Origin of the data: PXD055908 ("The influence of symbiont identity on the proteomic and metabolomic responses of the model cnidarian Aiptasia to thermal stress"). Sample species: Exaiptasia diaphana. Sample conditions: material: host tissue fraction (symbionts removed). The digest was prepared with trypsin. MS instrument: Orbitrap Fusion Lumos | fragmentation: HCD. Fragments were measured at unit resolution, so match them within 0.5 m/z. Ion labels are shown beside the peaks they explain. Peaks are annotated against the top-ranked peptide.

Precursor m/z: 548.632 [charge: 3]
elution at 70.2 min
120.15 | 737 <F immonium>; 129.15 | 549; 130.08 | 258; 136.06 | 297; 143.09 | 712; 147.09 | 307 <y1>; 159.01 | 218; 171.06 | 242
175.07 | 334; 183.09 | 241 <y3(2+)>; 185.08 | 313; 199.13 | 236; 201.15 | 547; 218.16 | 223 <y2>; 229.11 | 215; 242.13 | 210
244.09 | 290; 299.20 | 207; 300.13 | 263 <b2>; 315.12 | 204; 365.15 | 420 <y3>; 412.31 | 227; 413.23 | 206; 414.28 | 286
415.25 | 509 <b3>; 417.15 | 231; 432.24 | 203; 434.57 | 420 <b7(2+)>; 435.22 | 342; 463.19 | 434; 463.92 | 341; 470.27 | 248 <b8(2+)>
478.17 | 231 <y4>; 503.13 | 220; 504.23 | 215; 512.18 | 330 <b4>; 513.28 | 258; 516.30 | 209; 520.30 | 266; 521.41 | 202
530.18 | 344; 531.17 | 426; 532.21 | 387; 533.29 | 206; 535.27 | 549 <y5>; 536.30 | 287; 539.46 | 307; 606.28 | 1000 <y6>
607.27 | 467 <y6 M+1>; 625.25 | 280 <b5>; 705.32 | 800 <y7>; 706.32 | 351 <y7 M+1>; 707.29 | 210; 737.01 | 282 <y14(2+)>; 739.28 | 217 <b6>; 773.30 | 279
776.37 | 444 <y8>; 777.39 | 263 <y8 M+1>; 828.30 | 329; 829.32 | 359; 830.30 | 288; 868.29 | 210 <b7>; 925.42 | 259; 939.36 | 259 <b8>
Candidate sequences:
#1 (+57.02)-NKDPINEAVAGIFAK (confidence 75%)
#2 NK(+57.02)DPINEAVAGIFAK (confidence 5%)
#3 NKD(+57.02)PINEAVAGIFAK (confidence 5%)
Measured neutral mass: 1642.874 Da